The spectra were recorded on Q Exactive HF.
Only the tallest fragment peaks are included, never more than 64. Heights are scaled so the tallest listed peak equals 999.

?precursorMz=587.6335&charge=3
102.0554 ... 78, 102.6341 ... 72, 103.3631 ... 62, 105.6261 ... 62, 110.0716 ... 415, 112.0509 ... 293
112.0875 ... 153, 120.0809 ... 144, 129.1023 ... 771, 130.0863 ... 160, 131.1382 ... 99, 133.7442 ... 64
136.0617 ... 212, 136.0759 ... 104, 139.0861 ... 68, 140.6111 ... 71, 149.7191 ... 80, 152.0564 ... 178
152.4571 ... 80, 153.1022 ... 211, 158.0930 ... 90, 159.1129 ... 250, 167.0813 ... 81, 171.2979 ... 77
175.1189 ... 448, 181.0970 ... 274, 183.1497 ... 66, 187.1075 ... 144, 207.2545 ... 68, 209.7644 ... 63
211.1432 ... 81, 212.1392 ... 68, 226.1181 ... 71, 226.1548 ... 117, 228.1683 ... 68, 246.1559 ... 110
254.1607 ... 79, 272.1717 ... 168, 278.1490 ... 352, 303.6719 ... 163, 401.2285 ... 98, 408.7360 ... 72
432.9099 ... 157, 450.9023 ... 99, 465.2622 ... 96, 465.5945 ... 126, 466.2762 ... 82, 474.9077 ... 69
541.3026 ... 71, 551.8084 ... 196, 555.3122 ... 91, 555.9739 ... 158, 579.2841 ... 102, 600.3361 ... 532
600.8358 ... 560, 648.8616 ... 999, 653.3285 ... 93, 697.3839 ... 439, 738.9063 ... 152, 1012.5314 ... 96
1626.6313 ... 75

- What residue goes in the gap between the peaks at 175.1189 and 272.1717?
  The difference is 97.0528, which corresponds to proline (P), residue mass 97.0528.

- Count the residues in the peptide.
  16 residues in total.

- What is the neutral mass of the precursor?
  1759.879 Da, calculated as (m/z − 1.00728) × 3.

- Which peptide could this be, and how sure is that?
  SVT[Phospho]PPPPPRGQTPPPR 99%

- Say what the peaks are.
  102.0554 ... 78 [unknown], 102.6341 ... 72 [unknown], 103.3631 ... 62 [unknown], 105.6261 ... 62 [unknown], 110.0716 ... 415 [unknown], 112.0509 ... 293 [unknown]
112.0875 ... 153 [immonium R-NH3], 120.0809 ... 144 [unknown], 129.1023 ... 771 [unknown], 130.0863 ... 160 [unknown], 131.1382 ... 99 [unknown], 133.7442 ... 64 [unknown]
136.0617 ... 212 [unknown], 136.0759 ... 104 [unknown], 139.0861 ... 68 [unknown], 140.6111 ... 71 [unknown], 149.7191 ... 80 [unknown], 152.0564 ... 178 [unknown]
152.4571 ... 80 [unknown], 153.1022 ... 211 [unknown], 158.0930 ... 90 [y1-NH3+], 159.1129 ... 250 [a2+], 167.0813 ... 81 [unknown], 171.2979 ... 77 [unknown]
175.1189 ... 448 [y1+], 181.0970 ... 274 [unknown], 183.1497 ... 66 [unknown], 187.1075 ... 144 [b2+], 207.2545 ... 68 [unknown], 209.7644 ... 63 [unknown]
211.1432 ... 81 [unknown], 212.1392 ... 68 [unknown], 226.1181 ... 71 [unknown], 226.1548 ... 117 [unknown], 228.1683 ... 68 [unknown], 246.1559 ... 110 [unknown]
254.1607 ... 79 [y2-H2O+], 272.1717 ... 168 [y2+], 278.1490 ... 352 [unknown], 303.6719 ... 163 [unknown], 401.2285 ... 98 [unknown], 408.7360 ... 72 [unknown]
432.9099 ... 157 [unknown], 450.9023 ... 99 [unknown], 465.2622 ... 96 [y13+++], 465.5945 ... 126 [y13+++ 13C], 466.2762 ... 82 [y4+], 474.9077 ... 69 [unknown]
541.3026 ... 71 [unknown], 551.8084 ... 196 [y10++], 555.3122 ... 91 [unknown], 555.9739 ... 158 [unknown], 579.2841 ... 102 [unknown], 600.3361 ... 532 [y11++]
600.8358 ... 560 [y11++ 13C], 648.8616 ... 999 [y12++], 653.3285 ... 93 [unknown], 697.3839 ... 439 [y13++], 738.9063 ... 152 [y14-H3PO4++], 1012.5314 ... 96 [unknown]
1626.6313 ... 75 [unknown]